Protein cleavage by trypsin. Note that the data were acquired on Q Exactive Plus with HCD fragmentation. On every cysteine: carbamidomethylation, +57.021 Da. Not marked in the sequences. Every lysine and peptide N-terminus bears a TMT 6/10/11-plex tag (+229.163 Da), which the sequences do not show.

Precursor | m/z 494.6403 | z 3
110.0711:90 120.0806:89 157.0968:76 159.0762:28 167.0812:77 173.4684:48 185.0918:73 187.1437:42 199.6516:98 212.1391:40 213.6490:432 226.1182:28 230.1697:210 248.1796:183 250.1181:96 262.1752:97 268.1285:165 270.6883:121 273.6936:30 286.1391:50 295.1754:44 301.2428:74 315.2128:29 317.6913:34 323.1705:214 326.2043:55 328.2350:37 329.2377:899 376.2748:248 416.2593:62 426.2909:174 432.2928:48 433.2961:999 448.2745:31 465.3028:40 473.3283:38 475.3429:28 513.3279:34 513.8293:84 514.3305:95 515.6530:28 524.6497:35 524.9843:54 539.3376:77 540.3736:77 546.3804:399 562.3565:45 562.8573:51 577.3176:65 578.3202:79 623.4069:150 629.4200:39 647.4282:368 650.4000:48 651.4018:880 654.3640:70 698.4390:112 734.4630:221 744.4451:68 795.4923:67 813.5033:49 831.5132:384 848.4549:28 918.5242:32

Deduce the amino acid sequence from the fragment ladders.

The precursor sits at m/z 494.6403 with charge 3+, so the neutral mass is 1480.899 Da.

y series | from C-terminus | start H2O + H+ (19.018):
y1 376.2748: +357.2570 = K(+229.16)
y2 433.2961: +57.0213 = G
y3 546.3804: +113.0843 = L/I
y4 647.4282: +101.0478 = T
y5 734.4630: +87.0348 = S
y6 831.5132: +97.0502 = P
The gap from the last y ion to the whole peptide (MH+) is 650.39, which corresponds to a stretch of undetermined residues

b-ion series, N-terminus onward, starting at 1.007 (a proton):
b1 329.2377: +328.2304 = V with the terminal +229.16
b2 426.2909: +97.0532 = P
b4 651.4018: +225.1109 = possibly P + Q (order not shown)

So far the sequence reads VP<gap 225.1109>PSTLGK, with masses in place of the unread parts. Mass does not tell L from I, so L stands for either.

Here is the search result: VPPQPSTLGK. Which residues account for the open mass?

225.1109 Da is PQ, whose residues add up to 225.111.
Whole peptide: calculated 1480.902 Da, measured 1480.899.

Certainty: very strong
Interpreted peaks:
376.2748 y1
433.2961 y2
546.3804 y3
273.6936 y3^2+
647.4282 y4
734.4630 y5
831.5132 y6
416.2593 y6^2+
329.2377 b1
426.2909 b2
651.4018 b4
629.4200 y4-H2O
315.2128 y4-H2O^2+
813.5033 y6-H2O
918.5242 b7-H2O
301.2428 a1
623.4069 a4
157.0968 PS-CO internal
167.0812 PS-H2O internal
185.0918 PS internal
226.1182 PQ internal
268.1285 PST-H2O internal
286.1391 PST internal
323.1705 PPQ internal
230.1697 intact tag